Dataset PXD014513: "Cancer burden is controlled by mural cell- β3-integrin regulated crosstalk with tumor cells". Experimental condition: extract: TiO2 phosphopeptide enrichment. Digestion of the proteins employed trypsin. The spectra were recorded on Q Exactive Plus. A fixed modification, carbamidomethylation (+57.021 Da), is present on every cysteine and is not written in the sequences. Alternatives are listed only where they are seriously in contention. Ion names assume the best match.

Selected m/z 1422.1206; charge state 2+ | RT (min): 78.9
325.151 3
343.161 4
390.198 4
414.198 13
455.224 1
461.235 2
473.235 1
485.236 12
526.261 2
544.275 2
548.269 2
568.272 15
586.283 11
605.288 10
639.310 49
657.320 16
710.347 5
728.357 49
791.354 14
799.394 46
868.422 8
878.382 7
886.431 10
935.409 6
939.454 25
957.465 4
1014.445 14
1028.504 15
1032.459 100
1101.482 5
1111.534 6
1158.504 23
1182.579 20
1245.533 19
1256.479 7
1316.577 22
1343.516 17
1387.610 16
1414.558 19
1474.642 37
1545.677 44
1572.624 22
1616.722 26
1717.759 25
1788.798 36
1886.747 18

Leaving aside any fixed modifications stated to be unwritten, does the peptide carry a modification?
Yes (acetylation on the N-terminus and phosphorylation on S22).

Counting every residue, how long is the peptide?
It has 34 residues.

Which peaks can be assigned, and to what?
390.198 -> y4; 461.235 -> y5 +A; 548.269 -> y6 +S; 605.288 -> y7 +G; 791.354 -> y9 +GE; 878.382 -> y10 +S; 935.409 -> y11 +G; 1032.459 -> y12 +P; 1256.479 -> y14 +GS[+79.9663]; 1343.516 -> y15 +S; 1414.558 -> y16 +A; 1572.624 -> y18 +SA; 343.161 -> b4; 414.198 -> b5 +A; 485.236 -> b6 +A; 586.283 -> b7 +T; 657.320 -> b8 +A; 728.357 -> b9 +A; 799.394 -> b10 +A; 886.431 -> b11 +S; 957.465 -> b12 +A; 1028.504 -> b13 +A; 1014.445 -> y12-H2O; 1101.482 -> y13-H3PO4; 1158.504 -> y14-H3PO4; 1245.533 -> y15-H3PO4; 1316.577 -> y16-H3PO4; 1387.610 -> y17-H3PO4; 1474.642 -> y18-H3PO4; 1545.677 -> y19-H3PO4; 1616.722 -> y20-H3PO4; 1717.759 -> y21-H3PO4; 1788.798 -> y22-H3PO4; 325.151 -> b4-H2O; 568.272 -> b7-H2O; 639.310 -> b8-H2O; 710.347 -> b9-H2O; 868.422 -> b11-H2O; 939.454 -> b12-H2O; 1111.534 -> b14-H2O; 1182.579 -> b15-H2O

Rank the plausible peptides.
[+42.0106]-AASAAATAAASAATAASAASGS[+79.9663]PGSGEGSAGGEK
Chance of being right: 0.99
Other candidates: none

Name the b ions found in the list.
b4, b5, b6, b7, b8, b9, b10, b11, b12 and b13.

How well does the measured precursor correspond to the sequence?
Computed m/z 1422.1200, giving +0.4 ppm error.

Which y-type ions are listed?
y4, y5, y6, y7, y9, y10, y11, y12, y14, y15, y16 and y18.

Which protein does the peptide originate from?
Transcription intermediary factor 1-beta (Trim28, Q62318), residues 2 to 35.